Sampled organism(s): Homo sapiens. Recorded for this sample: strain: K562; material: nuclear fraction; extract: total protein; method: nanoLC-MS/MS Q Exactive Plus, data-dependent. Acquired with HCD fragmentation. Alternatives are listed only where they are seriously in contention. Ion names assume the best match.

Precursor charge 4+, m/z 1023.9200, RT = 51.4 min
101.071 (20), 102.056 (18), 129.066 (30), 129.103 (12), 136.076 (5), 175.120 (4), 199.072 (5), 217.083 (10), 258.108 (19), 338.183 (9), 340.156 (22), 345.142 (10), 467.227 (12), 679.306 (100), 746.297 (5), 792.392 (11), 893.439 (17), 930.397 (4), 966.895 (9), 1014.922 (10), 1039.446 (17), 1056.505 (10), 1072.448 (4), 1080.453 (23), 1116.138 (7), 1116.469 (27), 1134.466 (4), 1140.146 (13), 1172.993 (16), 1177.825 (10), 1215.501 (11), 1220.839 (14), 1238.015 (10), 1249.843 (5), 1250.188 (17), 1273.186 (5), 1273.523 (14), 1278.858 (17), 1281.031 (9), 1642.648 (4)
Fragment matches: 679.306 -> y5 | 129.066 -> b2 | 1116.469 -> y29^3 M+1 | 1080.453 -> y18^2 | 340.156 -> y5^2 | 101.071 -> a2 | 258.108 -> b3 | 102.056 -> imm(E) | 1250.188 -> y33^3 M+1 | 893.439 -> y7 | 1039.446 -> y27^3 | 1278.858 -> y34^3 | 1172.993 -> y20^2 | 1220.839 -> y32^3 | 467.227 -> y3 | 792.392 -> y6 | 345.142 -> b4 | 1056.505 -> y8 | 1177.825 -> y31^3 | 217.083 -> internal ES | 966.895 -> b19^2 | 1281.031 -> y22^2 | 338.183 -> y2 | 1116.138 -> y29^3 | 1249.843 -> y33^3 | 746.297 -> b8 | 199.072 -> internal ES-H2O | 136.076 -> imm(Y) | 175.120 -> y1 | 930.397 -> y15^2
Rank 1: GAESSENADDPNKDTSENADGQSDENKDDYTIPDEYR via the M+1 peak, fair, 75% or GAESSENADDPN(deam)KDTSENADGQSDENKDDYTIPDEYR, speculative, 10%
Protein match: Matrin-3 (MATR3, P43243); Species: Homo sapiens; Precursor neutral mass: 4091.651 Da (M+1 peak)